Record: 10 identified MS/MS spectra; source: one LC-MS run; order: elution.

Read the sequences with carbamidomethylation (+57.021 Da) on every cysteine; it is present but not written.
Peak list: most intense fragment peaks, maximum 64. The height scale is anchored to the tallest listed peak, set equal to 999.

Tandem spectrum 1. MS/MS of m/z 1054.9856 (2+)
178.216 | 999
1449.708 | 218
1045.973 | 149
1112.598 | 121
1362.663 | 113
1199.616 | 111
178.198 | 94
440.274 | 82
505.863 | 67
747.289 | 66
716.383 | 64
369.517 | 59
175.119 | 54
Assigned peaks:
y1 +R: 175.119
y3 +HK: 440.274
y9: 1112.598
y10 +S: 1199.616
y11 +Y: 1362.663
y12 +S: 1449.708
b8: 747.289
p-18^2: 1045.973
Top hit: SSSSSSHSYSSQTNEIHKR, 0.90
PTMs: none

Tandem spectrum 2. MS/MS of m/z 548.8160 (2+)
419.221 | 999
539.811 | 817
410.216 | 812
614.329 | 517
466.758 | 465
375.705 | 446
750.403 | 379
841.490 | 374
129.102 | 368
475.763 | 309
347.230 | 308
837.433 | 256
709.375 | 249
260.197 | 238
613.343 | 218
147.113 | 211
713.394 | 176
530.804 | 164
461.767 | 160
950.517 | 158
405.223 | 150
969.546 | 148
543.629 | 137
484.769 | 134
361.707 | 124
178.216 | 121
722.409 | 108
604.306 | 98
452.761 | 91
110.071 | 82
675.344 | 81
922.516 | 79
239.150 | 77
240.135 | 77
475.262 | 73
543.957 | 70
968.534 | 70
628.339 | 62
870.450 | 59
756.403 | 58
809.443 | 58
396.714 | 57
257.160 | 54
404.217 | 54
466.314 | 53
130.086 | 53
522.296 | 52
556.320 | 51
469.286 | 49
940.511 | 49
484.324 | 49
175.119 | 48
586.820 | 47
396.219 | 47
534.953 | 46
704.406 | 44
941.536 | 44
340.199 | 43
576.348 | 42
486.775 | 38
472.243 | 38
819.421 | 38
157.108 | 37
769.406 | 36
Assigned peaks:
y1 +K: 147.113
y2 +L: 260.197
y3 +S: 347.230
y6 +SGH: 628.339
b5: 469.286
b6 +S: 556.320
b7 +G: 613.343
b8 +H: 750.403
b8^2: 375.705
b9 +S: 837.433
b9^2: 419.221
b10 +L: 950.517
b10^2: 475.763
y1-18: 129.102
y1-17: 130.086
y10-18: 922.516
b9-18: 819.421
b9-18^2: 410.216
b10-18^2: 466.758
a8: 722.409
a9: 809.443
p-18^2: 539.811
immonium H: 110.071
Top hit: RAGAISGHSLK, 0.99
PTMs: none

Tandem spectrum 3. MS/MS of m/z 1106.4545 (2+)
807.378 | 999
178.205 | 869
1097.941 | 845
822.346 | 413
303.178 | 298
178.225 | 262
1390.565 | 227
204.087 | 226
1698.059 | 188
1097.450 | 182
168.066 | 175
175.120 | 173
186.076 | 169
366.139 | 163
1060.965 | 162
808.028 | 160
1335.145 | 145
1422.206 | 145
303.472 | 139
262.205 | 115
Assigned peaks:
y1 +R: 175.120
y2 +Q: 303.178
y6: 822.346
y13^2: 807.378
b11: 1390.565
p-18^2: 1097.450
p-17^2: 1097.941
Top hit: CCYDGVRINHDETCEQR, 0.90
PTMs: only the fixed ones

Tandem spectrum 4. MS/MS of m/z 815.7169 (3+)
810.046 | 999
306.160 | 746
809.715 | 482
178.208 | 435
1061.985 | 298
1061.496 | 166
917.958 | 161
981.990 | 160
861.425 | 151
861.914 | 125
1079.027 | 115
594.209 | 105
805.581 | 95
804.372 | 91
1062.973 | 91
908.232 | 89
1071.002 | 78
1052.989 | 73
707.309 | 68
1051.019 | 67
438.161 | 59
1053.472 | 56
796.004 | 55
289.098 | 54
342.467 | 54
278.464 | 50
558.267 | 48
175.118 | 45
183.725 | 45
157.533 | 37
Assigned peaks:
y1 +R: 175.118
y2 +M: 306.160
y14^2: 861.425
y15^2 +I: 917.958
y16^2 +Q: 981.990
y18^2 +GH: 1079.027
b2 +QC: 289.098
b5-17: 594.209
b18-18^2: 1061.496
b18-17^2: 1061.985
p-18^3: 809.715
p-17^3: 810.046
Top hit: QCGHQISACHRDIYKGIDMR, 0.90
PTMs: only the fixed ones

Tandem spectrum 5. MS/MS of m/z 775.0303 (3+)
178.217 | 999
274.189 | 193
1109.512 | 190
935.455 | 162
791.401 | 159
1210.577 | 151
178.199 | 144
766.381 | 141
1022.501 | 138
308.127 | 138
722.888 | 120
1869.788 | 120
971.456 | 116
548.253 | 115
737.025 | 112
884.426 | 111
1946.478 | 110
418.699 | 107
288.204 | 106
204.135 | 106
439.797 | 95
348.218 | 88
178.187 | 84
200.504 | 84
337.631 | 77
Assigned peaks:
y2 +VR: 274.189
y7: 791.401
y9 +GS: 935.455
y10 +S: 1022.501
y11 +S: 1109.512
y12 +T: 1210.577
b9-18^2: 548.253
Top hit: CERHTTVQTTSSGSGPFTDVR, 0.90
PTMs: only the fixed ones

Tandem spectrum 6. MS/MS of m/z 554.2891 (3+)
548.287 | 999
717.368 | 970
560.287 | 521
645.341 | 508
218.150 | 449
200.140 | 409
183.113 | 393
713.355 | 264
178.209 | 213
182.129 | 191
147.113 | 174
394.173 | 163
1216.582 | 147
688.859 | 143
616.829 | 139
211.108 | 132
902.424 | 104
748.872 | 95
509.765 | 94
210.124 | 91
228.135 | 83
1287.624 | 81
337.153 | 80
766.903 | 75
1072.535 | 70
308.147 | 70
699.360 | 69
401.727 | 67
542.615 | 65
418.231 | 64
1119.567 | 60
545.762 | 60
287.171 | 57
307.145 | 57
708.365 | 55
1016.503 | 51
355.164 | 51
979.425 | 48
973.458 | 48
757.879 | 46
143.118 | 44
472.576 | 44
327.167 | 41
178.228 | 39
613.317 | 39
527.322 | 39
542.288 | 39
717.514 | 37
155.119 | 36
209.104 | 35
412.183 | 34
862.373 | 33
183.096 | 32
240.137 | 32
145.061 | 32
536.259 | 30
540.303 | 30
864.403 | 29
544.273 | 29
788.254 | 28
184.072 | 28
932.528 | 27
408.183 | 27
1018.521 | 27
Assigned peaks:
y1 +K: 147.113
y2 +A: 218.150
y4 +AE: 418.231
y7^2 +RVE: 401.727
y9 +TD: 1018.521
y9^2: 509.765
y10 +T: 1119.567
y10^2: 560.287
y11^2 +I: 616.829
y12^2 +G: 645.341
y13^2 +S: 688.859
y14^2 +G: 717.368
y15^2 +V: 766.903
b2 +QV: 228.135
b15^2: 757.879
y14-18^2: 708.365
b2-18: 210.124
b2-17: 211.108
b4-17: 355.164
b5-17: 412.183
b12-18^2: 613.317
b14-18^2: 713.355
b15-18^2: 748.872
a2: 200.140
p-18^3: 548.287
int(GS): 145.061
Top hit: QVGSGITTDRVEAEAK, 0.99
PTMs: none

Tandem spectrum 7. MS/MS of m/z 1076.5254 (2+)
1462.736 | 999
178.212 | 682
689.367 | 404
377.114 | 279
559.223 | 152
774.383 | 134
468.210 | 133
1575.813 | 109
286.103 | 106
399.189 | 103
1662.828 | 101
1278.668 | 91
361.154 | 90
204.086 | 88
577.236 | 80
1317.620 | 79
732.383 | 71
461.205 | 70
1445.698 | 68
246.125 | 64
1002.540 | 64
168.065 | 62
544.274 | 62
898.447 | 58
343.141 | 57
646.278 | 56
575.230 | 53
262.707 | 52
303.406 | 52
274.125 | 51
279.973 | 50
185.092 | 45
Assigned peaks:
y6: 689.367
y9 +NAK: 1002.540
y11 +FE: 1278.668
y13 +PS: 1462.736
y14 +L: 1575.813
y15 +S: 1662.828
b3 +TDC: 377.114
b5 +LS: 577.236
b5-18: 559.223
b13-18: 1445.698
int(PS): 185.092
int(CL-28): 246.125
int(CL): 274.125
int(CLS-18): 343.141
int(CLS): 361.154
int(PSFE): 461.205
Top hit: TDCLSLPSFENAKPMGEKK, 0.90
PTMs: only the fixed ones

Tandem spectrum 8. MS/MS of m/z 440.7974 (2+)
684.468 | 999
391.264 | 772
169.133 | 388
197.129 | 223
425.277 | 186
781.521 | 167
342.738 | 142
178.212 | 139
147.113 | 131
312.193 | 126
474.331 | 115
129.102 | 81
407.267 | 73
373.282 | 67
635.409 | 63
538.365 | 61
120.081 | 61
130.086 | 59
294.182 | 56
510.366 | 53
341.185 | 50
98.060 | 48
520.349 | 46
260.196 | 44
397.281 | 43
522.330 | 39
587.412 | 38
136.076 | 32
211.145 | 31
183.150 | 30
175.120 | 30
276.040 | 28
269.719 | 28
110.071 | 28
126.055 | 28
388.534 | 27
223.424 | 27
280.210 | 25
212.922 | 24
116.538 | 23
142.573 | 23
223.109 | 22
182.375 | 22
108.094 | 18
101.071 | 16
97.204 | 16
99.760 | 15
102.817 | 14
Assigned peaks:
y1 +K: 147.113
y2 +L: 260.196
y3 +L: 373.282
y4 +T: 474.331
y5 +L: 587.412
y6 +P: 684.468
y6^2: 342.738
y7 +P: 781.521
y7^2: 391.264
b2 +VP: 197.129
b3 +P: 294.182
b4 +L: 407.267
y1-18: 129.102
y1-17: 130.086
a2: 169.133
int(PL-28): 183.150
int(PL): 211.145
int(PLT): 312.193
int(PLTL): 425.277
int(PPLTL): 522.330
int(PLTLL): 538.365
Top hit: VPPLTLLK, 0.99
PTMs: none

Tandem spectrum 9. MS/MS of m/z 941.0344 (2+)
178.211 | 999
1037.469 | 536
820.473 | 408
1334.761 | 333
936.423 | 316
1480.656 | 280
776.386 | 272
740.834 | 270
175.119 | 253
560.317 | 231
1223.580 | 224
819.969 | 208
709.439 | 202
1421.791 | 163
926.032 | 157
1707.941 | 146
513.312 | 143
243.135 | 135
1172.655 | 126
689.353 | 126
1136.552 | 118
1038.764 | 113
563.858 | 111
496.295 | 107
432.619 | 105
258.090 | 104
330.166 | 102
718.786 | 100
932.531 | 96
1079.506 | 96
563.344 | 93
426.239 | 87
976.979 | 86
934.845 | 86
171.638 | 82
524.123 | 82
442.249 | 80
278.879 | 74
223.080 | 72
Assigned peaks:
y1 +R: 175.119
y4 +PQL: 513.312
y6 +PV: 709.439
y9^2 +FLR: 563.344
y14^2: 819.969
b2 +LE: 243.135
b3 +S: 330.166
y4-17: 496.295
y11-17: 1334.761
y12-17: 1421.791
p-17^2: 932.531
y14^2 13C: 820.473
Top hit: LESLSPEFLRPVPQLR, 0.90
PTMs: none

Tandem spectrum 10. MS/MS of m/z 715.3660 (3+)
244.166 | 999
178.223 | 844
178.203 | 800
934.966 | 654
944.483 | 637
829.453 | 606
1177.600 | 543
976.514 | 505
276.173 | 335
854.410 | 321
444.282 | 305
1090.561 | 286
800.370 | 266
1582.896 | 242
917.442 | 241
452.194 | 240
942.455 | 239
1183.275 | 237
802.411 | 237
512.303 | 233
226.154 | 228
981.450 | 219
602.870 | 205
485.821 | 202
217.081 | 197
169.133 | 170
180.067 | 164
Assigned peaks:
y2 +PK: 244.166
y4 +SL: 444.282
y7 +FTH: 829.453
y8 +F: 976.514
y9 +N: 1090.561
y10 +S: 1177.600
y16^2: 934.966
b2 +FK: 276.173
b7: 854.410
y2-18: 226.154
b16-17^2: 942.455
int(SE): 217.081
Top hit: FKSEFSQLSNFFTHSLPK, 0.90
PTMs: none

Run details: The sample comes from Macaca mulatta. Conditions of this sample: material: depleted plasma; health: cortical injury of primary motor cortex; time: 14 days after injury (before second infusion). The protein sample was treated with trypsin for digestion. Which instrument and fragmentation? Orbitrap Fusion Lumos and HCD.